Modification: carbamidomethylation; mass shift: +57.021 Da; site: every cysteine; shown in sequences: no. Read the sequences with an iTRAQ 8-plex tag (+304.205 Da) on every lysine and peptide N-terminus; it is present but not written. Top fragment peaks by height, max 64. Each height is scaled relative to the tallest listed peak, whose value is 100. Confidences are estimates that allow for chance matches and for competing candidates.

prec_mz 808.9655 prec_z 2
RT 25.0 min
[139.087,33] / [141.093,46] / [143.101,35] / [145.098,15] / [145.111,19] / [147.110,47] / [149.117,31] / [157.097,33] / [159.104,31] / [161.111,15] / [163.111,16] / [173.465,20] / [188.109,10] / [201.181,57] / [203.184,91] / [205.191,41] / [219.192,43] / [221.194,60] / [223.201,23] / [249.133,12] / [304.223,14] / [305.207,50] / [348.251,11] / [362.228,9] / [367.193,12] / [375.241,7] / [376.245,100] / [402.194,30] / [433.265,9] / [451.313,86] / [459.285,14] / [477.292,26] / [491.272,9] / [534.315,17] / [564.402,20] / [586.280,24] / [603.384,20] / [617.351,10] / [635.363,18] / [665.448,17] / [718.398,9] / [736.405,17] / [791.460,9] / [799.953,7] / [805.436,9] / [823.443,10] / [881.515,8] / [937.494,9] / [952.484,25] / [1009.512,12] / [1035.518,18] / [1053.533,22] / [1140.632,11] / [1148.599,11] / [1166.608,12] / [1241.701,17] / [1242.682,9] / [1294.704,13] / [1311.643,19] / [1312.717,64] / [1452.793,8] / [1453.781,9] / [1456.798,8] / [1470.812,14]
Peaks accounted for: y1+ +K at 451.313, y2+ +I at 564.402, y3+ +T at 665.448, y5+ +SE at 881.515, y8+ +GTT at 1140.632, y9+ +T at 1241.701, b1+ +A at 376.245, b2+ +T at 477.292, b3+ +G at 534.315, b4+ +T at 635.363, b5+ +T at 736.405, b6+ +S at 823.443, b7+ +E at 952.484, b8+ +T at 1053.533, b9+ +I at 1166.608, b2-H2O+ at 459.285, b4-H2O+ at 617.351, b5-H2O+ at 718.398, b6-H2O+ at 805.436, b8-H2O+ at 1035.518, b9-H2O+ at 1148.599, a1+ at 348.251, p-H2O++ at 799.953
Ranking:
1. ATGTTSETIK (very strong, 99%)
Formula: C55[13C]14H121N17[15N]2O24
Precursor error: -4.8 ppm
Explained intensity: 32%
Backbone bonds with an ion: 9 of 9
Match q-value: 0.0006
Peptide ends: one end was not made by the enzyme
Order taken from the database: none

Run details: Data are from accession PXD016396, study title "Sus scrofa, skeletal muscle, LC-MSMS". Source organism: Sus scrofa domesticus. Sample details: run type: fraction series; strain: Duroc x Landrace x Large White crossbred; material: longissimus dorsi skeletal muscle; multiplexed diets: control (1.31% lysine), lysine deficiency (0.83% lysine), lysine rescue, pooled reference; fraction: 8. Peptides were generated by digestion with trypsin. MS2 spectra: HCD, acquired on Orbitrap Fusion.